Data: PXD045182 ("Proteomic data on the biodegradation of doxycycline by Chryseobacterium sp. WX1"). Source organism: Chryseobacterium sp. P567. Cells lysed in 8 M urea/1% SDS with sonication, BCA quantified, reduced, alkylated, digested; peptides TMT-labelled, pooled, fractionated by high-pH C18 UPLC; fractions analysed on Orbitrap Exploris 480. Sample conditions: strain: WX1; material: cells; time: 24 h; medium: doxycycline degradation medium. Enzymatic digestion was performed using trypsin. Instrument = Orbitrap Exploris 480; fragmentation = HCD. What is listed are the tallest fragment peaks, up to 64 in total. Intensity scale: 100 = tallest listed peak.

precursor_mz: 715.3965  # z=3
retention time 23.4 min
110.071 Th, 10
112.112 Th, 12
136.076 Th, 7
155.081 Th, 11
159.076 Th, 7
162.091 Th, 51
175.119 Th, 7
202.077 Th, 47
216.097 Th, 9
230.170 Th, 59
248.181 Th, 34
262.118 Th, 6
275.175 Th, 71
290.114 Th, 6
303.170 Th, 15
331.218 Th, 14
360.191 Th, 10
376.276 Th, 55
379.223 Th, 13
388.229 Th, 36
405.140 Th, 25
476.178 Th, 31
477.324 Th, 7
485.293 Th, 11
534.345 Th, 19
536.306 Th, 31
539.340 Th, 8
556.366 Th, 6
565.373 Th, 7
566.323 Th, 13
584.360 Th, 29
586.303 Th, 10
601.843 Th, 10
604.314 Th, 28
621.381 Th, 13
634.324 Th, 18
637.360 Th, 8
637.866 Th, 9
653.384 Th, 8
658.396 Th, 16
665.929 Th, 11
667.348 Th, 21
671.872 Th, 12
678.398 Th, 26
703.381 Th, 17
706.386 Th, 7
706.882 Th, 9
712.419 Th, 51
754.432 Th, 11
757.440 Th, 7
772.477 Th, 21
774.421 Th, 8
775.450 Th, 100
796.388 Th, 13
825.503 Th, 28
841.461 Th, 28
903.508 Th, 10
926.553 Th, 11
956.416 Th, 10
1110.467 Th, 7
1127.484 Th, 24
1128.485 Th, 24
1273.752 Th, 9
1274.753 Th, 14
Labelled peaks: 376.28 = y1 +K[+229.1629], 477.32 = y2 +T, 534.35 = y3 +G, 621.38 = y4 +S, 678.40 = y5 +G, 775.45 = y6 +P, 388.23 = y6²⁺, 903.51 = y8 +GA, 331.22 = b1 +[+229.1629]-T, 485.29 = b3 +PG, 584.36 = b4 +V, 712.42 = b5 +Q, 825.50 = b6 +I, 926.55 = b7 +T, 757.44 = y6-H2O, 379.22 = y6-H2O²⁺, 556.37 = a4, 216.10 = internal SGA, 230.17 = whole tag
Best candidate: [+229.1629]-TPGVQITNNSGAPGSGTK[+229.1629], probability 99%
PTMs: a TMT 6/10/11-plex tag on the N-terminus and a TMT 6/10/11-plex tag on K18
Calculated mass: 2143.1639 Da
Mass error: +1.8 ppm
Backbone bonds with an ion: 13 of 17
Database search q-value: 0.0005
Observed mass: 2143.168 Da
Residues whose order the peaks leave open: P2-G3, N8-S10, G11-A12